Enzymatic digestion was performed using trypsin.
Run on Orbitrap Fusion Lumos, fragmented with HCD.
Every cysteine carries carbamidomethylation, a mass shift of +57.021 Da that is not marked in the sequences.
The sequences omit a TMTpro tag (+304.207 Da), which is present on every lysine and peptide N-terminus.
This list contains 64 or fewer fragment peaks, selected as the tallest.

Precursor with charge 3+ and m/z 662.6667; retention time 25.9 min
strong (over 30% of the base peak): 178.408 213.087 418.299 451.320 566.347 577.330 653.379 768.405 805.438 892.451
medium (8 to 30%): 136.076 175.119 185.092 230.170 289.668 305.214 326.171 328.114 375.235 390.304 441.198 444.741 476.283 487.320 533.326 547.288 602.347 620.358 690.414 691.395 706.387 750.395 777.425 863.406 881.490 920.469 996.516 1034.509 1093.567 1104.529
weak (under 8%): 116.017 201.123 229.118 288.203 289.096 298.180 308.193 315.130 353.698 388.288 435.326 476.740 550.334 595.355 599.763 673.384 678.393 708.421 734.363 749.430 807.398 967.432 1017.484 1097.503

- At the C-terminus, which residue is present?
  That is arginine (R).

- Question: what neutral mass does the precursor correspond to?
  1984.978 Da; that is (m/z − 1.00728) times 3.

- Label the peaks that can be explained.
  175.119  y1
288.203  y2
375.235  y3
476.283  y4
577.330  y5
690.414  y6
920.469  y8
1034.509  y9
418.299  b1
533.326  b2
620.358  b3
691.395  b4
805.438  b5
1017.484  y9-NH3
602.347  b3-H2O
673.384  b4-H2O
390.304  a1
305.214  tag ion

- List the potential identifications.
  IDSANM[Oxidation]NDDITTSLR (confidence 99%)

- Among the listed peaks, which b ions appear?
  b1, b2, b3, b4 and b5.

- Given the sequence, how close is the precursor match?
  The theoretical m/z is 662.6638, which gives an error of +4.3 ppm.

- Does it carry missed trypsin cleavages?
  Missed sites: 0.

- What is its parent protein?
  Exosome complex exonuclease RRP44 (DIS3, Q9Y2L1), residues 597 to 611.